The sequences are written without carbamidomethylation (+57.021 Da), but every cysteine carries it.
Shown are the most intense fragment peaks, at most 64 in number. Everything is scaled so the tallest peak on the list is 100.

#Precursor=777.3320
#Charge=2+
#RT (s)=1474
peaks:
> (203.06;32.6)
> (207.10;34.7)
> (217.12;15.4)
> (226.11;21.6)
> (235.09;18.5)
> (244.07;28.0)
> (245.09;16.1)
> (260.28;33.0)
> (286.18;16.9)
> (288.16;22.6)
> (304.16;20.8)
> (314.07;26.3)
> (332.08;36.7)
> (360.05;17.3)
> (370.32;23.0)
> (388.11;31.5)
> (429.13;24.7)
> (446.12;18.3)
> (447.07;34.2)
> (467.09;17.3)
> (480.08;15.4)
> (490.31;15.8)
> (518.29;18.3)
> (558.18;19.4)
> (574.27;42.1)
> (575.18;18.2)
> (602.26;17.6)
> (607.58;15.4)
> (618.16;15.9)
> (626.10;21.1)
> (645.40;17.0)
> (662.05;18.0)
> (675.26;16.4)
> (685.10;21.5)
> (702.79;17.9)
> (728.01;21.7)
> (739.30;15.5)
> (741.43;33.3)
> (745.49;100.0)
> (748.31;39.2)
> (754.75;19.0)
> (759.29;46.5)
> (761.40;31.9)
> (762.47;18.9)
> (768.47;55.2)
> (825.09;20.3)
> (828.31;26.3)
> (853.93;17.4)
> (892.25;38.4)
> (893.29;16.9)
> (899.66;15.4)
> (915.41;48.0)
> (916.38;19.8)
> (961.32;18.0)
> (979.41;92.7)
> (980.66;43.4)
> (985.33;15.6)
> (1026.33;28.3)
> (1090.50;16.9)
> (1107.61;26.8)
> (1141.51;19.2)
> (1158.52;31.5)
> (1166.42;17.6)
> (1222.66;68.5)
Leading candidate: SN(+0.98)EDQSM(+15.99)GNWQIK
Probability: 98%
Modified residues: deamidation on N2 and oxidation on M7
Chemical formula: C63H96N18O26S
Calculated mass: 1552.6464 Da
Explained intensity: 45%
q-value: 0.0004
From protein: Prelamin-A/C (LMNA, P02545)
Observed mass: 1552.649 Da
Residues whose order the peaks leave open: S1-N2, G8-N9, I12-K13
Peak identities: 203.06: b(2) | 260.28: y(2) | 304.16: a(3) | 314.07: b(3)-18 | 332.08: b(3) | 370.32: y(3)-18 | 388.11: y(3) | 429.13: b(4)-18 | 447.07: b(4) | 490.31: y(8)^2+ | 558.18: b(5)-17 | 574.27: y(4) | 662.05: b(6) | 745.49: y(6) | 768.47: parent-18^2+ | 892.25: y(7) | 893.29: y(7) M+1 | 979.41: y(8) | 1090.50: y(9)-17 | 1107.61: y(9) | 1166.42: b(10) | 1222.66: y(10)

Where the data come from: Sample: Homo sapiens. Peptides were generated by digestion with trypsin. The instrument in this experiment was Orbitrap Fusion Lumos; ions were fragmented by HCD. Fragments were measured at unit resolution, so match them within 0.5 m/z.